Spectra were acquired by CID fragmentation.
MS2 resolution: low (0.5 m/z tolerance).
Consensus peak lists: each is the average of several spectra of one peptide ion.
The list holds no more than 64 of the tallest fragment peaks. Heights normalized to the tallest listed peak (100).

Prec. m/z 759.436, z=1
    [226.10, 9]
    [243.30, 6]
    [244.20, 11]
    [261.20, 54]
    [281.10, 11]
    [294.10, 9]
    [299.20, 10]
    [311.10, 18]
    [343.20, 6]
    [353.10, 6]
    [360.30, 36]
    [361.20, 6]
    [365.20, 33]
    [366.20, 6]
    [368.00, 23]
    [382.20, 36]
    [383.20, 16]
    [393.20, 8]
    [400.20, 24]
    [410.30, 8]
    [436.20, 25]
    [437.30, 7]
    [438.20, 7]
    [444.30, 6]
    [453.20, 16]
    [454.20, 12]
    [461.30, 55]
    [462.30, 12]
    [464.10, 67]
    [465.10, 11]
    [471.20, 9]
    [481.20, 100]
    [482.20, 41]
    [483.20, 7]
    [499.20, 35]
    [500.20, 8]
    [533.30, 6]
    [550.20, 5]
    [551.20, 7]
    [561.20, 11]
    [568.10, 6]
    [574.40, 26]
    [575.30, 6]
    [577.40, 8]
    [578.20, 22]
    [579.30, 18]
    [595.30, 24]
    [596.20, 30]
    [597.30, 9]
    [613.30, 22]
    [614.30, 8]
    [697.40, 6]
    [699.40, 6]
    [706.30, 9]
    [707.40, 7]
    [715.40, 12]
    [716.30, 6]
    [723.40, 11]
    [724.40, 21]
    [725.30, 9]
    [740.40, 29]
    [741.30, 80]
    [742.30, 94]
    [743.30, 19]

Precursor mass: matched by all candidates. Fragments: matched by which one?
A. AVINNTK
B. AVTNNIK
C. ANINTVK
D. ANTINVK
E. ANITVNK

The peptide is ANITVNK (E).

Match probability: 99%
Peak assignments: 244.20 -> y2-NH3, 261.20 -> y2, 299.20 -> b3, 360.30 -> y3, 361.20 -> y3 13C, 382.20 -> b4-H2O, 400.20 -> b4, 461.30 -> y4, 462.30 -> y4 13C, 481.20 -> b5-H2O, 482.20 -> b5-H2O 13C, 499.20 -> b5, 500.20 -> b5 13C, 574.40 -> y5, 575.30 -> y5 13C, 595.30 -> b6-H2O, 613.30 -> b6, 614.30 -> b6 13C